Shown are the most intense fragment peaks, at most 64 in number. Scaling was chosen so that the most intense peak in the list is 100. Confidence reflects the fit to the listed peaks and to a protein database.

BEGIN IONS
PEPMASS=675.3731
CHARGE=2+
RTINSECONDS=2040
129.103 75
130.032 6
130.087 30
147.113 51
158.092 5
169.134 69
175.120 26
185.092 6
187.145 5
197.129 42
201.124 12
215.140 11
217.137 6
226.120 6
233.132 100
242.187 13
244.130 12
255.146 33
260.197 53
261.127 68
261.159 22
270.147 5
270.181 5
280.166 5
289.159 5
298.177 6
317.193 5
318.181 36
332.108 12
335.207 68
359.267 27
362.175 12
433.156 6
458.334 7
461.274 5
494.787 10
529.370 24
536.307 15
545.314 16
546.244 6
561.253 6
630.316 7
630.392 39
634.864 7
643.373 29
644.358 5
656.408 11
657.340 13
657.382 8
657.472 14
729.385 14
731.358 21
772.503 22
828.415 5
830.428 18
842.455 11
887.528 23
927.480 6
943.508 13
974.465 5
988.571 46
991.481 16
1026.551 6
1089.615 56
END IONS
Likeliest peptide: M(ox)LTTDDKAVVLK (high, 99%)
Mods: oxidation on M1 | Intensity explained: 62% | Protein: FAD-dependent oxidoreductase domain-containing protein 1 (FOXRED1, Q96CU9) | Position in protein: 253-264 | Stretches of unproven order: M1-L2
Interpreted peaks: 129.103 = y1-H2O, 130.087 = y1-NH3, 147.113 = y1, 187.145 = int(LT-CO), 197.129 = b2-CH4SO, 215.140 = int(LT), 233.132 = a2, 242.187 = y2-H2O, 244.130 = int(DK), 260.197 = y2, 261.127 = b2, 270.181 = int(AVV), 298.177 = b3-CH4SO, 332.108 = int(TDD), 359.267 = y3, 362.175 = b3, 433.156 = int(TTDD), 458.334 = y4, 494.787 = y9 2+, 529.370 = y5, 536.307 = y10-H2O 2+, 545.314 = y10 2+, 643.373 = p-CH4SO 2+, 657.472 = y6, 772.503 = y7, 828.415 = b8-CH4SO, 887.528 = y8, 927.480 = b9-CH4SO, 974.465 = b9-NH3, 988.571 = y9, 991.481 = b9, 1026.551 = b10-CH4SO, 1089.615 = y10

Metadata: Sample organism: Homo sapiens. Digestion of the proteins employed trypsin. Precursors were fragmented using HCD.